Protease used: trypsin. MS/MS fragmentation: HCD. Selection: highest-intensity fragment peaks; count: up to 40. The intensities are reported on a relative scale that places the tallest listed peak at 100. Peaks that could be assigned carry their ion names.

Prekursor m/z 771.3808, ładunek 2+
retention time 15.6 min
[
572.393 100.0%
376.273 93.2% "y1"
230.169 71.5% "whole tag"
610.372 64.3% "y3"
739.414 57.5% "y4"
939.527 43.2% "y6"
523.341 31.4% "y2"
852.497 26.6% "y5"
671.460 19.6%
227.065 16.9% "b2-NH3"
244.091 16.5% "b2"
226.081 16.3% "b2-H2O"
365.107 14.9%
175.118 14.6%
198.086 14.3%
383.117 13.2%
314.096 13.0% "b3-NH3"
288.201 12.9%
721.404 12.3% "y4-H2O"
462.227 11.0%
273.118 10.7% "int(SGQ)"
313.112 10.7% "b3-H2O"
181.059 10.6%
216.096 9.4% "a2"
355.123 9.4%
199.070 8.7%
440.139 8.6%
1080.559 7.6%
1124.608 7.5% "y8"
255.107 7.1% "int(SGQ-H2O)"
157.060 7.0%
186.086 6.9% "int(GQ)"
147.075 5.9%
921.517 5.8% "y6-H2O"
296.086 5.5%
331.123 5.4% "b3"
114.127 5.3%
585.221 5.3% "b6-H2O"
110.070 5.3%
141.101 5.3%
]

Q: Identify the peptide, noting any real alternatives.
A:
1. QDSSGQSLESFK(+229.16) - confident, 99%

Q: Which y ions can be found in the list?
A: y1, y2, y3, y4, y5, y6 and y8.